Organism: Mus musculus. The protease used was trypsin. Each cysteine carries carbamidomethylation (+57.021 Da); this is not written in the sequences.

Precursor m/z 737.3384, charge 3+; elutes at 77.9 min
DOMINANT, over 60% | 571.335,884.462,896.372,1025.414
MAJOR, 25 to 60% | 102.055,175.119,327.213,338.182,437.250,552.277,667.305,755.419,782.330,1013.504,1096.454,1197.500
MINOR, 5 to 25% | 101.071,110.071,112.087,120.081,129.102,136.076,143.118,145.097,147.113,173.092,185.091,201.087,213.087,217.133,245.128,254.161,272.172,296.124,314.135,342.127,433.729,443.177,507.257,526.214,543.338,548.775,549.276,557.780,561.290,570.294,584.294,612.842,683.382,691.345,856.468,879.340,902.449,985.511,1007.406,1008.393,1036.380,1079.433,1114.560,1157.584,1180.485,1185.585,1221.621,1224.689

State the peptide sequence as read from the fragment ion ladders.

The precursor, m/z 737.3384 with charge state 3+, has neutral mass 2208.993 Da.

Here is the y series, read from the C-terminus and starting from water plus a proton (19.018):
y1 175.119: +156.101 = R
y2 338.182: +163.063 = Y
y3 437.250: +99.068 = V
y4 552.277: +115.027 = D
y5 667.305: +115.028 = D
y6 782.330: +115.025 = D
y7 896.372: +114.042 = N
y8 1025.414: +129.042 = E
y9 1096.454: +71.040 = A
y10 1197.500: +101.046 = T
MH+ exceeds the last y ion by 1012.50, corresponding to a gap, not read here

b ions read from the N-terminal end; the starting point is a proton (1.007):
b? 327.213: +326.206 = a gap, not read here
b? 571.335: +244.122 = possibly F + P, or L/I + M (order not shown)
b? 755.419: +184.084 = possibly P + S (order not shown)
b? 884.462: +129.043 = E
b? 1013.504: +129.042 = E
b? 1114.560: +101.056 = T
b? 1185.585: +71.025 = A

Reading, N- to C-terminus: [326.206][244.122][184.084]EETAENDDDVYR (unresolved stretches are given as masses).

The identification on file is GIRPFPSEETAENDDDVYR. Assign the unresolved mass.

GIR accounts for the 326.206 gap (calc. 326.207).
PF accounts for the 244.122 gap (calc. 244.121).
PS accounts for the 184.084 gap (calc. 184.085).
Total: 2208.992 Da calculated, 2208.993 Da from the precursor.

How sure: 99%
Peak labels: 896.372 = y7; 1025.414 = y8; 571.335 = b5; 884.462 = b8; 1013.504 = b9; 1096.454 = y9; 782.330 = y6; 102.055 = Imm-E; 667.305 = y5; 327.213 = b3; 175.119 = y1; 552.277 = y4; 338.182 = y2; 437.250 = y3; 755.419 = b7; 1197.500 = y10; 1008.393 = y8-NH3; 1007.406 = y8-H2O; 254.161 = internal RP; 557.780 = b10++; 1114.560 = b10; 173.092 = internal TA; 543.338 = a5; 549.276 = b10-H2O++ M+1; 856.468 = a8; 136.076 = Imm-Y; 985.511 = a9; 548.775 = b10-H2O++; 1185.585 = b11; 879.340 = y7-NH3; 120.081 = Imm-F; 145.097 = internal TA-CO; 201.087 = internal AE; 217.133 = internal PF-CO; 584.294 = b11-H2O++; 433.729 = b8-H2O++; 245.128 = internal PF; 185.091 = internal PS; 507.257 = b9++; 1079.433 = y9-NH3; 443.177 = internal PSEE; 143.118 = a2; 314.135 = internal PSE; 296.124 = internal PSE-H2O; 112.087 = Imm-R-NH3